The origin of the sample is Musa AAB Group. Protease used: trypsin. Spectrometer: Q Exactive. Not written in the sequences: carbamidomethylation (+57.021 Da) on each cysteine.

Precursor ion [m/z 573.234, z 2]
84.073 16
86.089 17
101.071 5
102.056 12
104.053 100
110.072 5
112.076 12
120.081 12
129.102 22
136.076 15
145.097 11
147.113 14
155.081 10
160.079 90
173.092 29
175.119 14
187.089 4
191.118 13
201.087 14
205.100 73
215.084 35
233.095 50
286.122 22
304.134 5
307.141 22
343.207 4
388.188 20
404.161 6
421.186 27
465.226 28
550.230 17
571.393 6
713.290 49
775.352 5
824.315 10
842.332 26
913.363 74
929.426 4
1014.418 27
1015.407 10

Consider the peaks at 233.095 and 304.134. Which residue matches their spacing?
That is a gap of 71.039, so it matches alanine (A) (residue mass 71.037).

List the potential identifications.
1. MTAEYENCK (very high)

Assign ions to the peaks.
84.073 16 ?
86.089 17 ?
101.071 5 ?
102.056 12 Imm-E
104.053 100 Imm-M
110.072 5 ?
112.076 12 ?
120.081 12 ?
129.102 22 y1-H2O+
136.076 15 Imm-Y
145.097 11 internal TA-CO
147.113 14 y1+
155.081 10 internal TA-H2O
160.079 90 ?
173.092 29 internal TA
175.119 14 ?
187.089 4 ?
191.118 13 ?
201.087 14 internal AE
205.100 73 a2+
215.084 35 b2-H2O+
233.095 50 b2+
286.122 22 b3-H2O+
304.134 5 b3+
307.141 22 y2+
343.207 4 ?
388.188 20 ?
404.161 6 y3-NH3+
421.186 27 y3+
465.226 28 ?
550.230 17 y4+
571.393 6 ?
713.290 49 y5+
775.352 5 ?
824.315 10 y6-H2O+
842.332 26 y6+
913.363 74 y7+
929.426 4 ?
1014.418 27 y8+
1015.407 10 ?

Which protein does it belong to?
(wild Malaysian banana) hypothetical protein (GSMUA_242300.1, A0A8D7F051, Musa acuminata), residues 331 to 339 (other genes whose proteins hold it: 2).

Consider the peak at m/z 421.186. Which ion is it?
You are looking at y3+ at m/z 421.186, which corresponds to the last 3 residues (NCK), charge 1+.

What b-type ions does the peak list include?
b2 and b3.